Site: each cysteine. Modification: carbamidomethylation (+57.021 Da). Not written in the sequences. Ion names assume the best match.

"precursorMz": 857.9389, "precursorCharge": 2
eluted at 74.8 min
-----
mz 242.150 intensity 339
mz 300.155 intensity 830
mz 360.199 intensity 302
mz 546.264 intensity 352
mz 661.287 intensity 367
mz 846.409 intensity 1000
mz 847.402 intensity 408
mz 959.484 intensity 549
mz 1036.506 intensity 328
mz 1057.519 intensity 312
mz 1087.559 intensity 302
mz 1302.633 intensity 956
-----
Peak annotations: 846.409: y(8); 959.484: y(9) +L; 1087.559: y(10) +Q; 1302.633: y(12) +SQ; 300.155: b(3) +IAD; 242.150: int. QL
Peptide call: IADLSQQLGASEQAQR (good)
Elemental formula: C70H119N23O27
Theoretical neutral mass: 1713.8646 Da
Precursor mass error: -0.8 ppm
Intensity explained: 66%
Backbone bonds with an ion: 5 of 15
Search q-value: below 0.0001
Protein match: Myosin phosphatase Rho-interacting protein (MPRIP, A0A1D5R762)
Residues the ladder does not order: I1-D3, S5-Q6, G9-R16

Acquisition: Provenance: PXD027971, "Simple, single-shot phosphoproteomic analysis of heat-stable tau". Species listed for the study: Macaca mulatta and Rattus norvegicus. Peptides were generated by digestion with trypsin. Run on Q Exactive.